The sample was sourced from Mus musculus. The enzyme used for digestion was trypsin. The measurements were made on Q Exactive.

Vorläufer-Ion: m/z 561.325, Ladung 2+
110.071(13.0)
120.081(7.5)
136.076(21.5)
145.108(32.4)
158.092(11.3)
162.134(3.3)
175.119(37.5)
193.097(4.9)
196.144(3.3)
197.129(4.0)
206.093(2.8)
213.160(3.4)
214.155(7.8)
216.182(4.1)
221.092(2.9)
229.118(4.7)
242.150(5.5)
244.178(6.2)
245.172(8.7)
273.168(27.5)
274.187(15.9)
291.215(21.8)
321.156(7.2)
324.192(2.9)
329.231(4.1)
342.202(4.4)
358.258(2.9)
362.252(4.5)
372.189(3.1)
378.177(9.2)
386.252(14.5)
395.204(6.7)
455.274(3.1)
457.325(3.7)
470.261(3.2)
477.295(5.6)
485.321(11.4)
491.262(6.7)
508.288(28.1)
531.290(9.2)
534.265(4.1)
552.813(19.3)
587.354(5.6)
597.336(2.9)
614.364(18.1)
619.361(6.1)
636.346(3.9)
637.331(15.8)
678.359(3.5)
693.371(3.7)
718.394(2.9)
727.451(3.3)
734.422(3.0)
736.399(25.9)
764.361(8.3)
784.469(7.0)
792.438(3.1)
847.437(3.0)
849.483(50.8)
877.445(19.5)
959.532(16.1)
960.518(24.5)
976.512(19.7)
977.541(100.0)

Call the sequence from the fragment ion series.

The precursor's neutral mass is 1120.635 Da, given m/z 561.325 and charge 2+.

y fragments, read from the C-terminus, starting with one water and one proton (19.018):
y1 175.119: +156.101 = R
y3 395.204: +220.085 = tentatively G + Y, order unknown
y4 508.288: +113.084 = L/I
y5 637.331: +129.043 = E
y6 736.399: +99.068 = V
y7 849.483: +113.084 = L/I
Subtracting the last y ion from MH+: 272.16 = Q with the terminal +144.10

b ladder, starting at 1.007 for a proton, read from the N-terminus:
b1 273.168: +272.161 = Q with the terminal +144.10
b2 386.252: +113.084 = L/I
b3 485.321: +99.069 = V
b4 614.364: +129.043 = E
b5 727.451: +113.087 = L/I
b6 784.469: +57.018 = G
Beyond the last b ion, up to the whole peptide (MH+, less water): 319.16 = tentatively R + Y, order unknown

Between the cleavages of b 784.469 and y 175.119, by the precursor mass: 163.06 = Y

Assigned peptide [iTRAQ4plex]-QLVELGYR, theoretical mass 1120.636 Da. These steps cannot tell L from I.

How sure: very high, 99%
Fragment matches:
136.08	imm. Y
145.11	whole tag
158.09	y1-NH3
175.12	y1
193.10	int. GY-CO
213.16	int. LV
221.09	int. GY
229.12	int. VE
245.17	a1
273.17	b1
321.16	y2-NH3
324.19	int. LVE-H2O
342.20	int. LVE
358.26	a2
378.18	y3-NH3
386.25	b2
395.20	y3
457.33	a3
485.32	b3
491.26	y4-NH3
508.29	y4
552.81	precursor-NH3++
597.34	b4-NH3
614.36	b4
637.33	y5
718.39	y6-H2O
727.45	b5
736.40	y6
784.47	b6
849.48	y7